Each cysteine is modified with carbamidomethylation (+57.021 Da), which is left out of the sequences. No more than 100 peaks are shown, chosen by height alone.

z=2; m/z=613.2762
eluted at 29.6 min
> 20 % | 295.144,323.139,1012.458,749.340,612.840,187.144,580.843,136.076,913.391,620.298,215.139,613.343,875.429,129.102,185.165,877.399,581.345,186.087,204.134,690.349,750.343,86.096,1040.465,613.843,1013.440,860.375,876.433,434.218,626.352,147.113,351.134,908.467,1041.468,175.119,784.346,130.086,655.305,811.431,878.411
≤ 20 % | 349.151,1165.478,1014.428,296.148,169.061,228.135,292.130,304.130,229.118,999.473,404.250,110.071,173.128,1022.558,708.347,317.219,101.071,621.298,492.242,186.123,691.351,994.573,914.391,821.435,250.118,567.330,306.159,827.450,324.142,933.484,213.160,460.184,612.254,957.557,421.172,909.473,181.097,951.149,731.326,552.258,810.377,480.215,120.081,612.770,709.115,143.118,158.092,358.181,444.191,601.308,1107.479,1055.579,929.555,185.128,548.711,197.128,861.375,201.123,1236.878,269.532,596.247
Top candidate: ANYQEWQMR
Match confidence: high
Elemental formula: C53H76N16O16S | Calculated monoisotopic mass: 1224.5346 Da | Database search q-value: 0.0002
Marked peaks:
- Q immonium, 101.071
- Y immonium, 136.076
- a_2, 158.092
- b_2-NH3, 169.061
- y_1, 175.119
- b_2, 186.087
- y_2, 306.159
- b_3, 349.151
- int YQE, 421.172
- y_3, 434.218
- int QEW, 444.191
- b_4-NH3, 460.184
- y_4, 620.298
- y_4 M+1, 621.298
- y_5-H2O, 731.326
- y_5, 749.340
- y_5 M+1, 750.343
- y_6-NH3, 860.375
- y_6-NH3 M+1, 861.375
- y_6, 877.399
- y_6 M+1, 878.411
- y_7, 1040.465
- y_7 M+1, 1041.468
Looks chimeric with: TLVEEYTSER (2+, m/z 613.80): b_2 215.139, y_4 492.242, y_5 655.305, y_6 784.346, y_7 913.391, y_8 1012.458

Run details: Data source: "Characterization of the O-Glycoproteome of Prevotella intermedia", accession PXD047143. Source species: Prevotella intermedia ATCC 25611 = DSM 20706. Proteolytic enzyme: trypsin. Instrument: Orbitrap Fusion Lumos.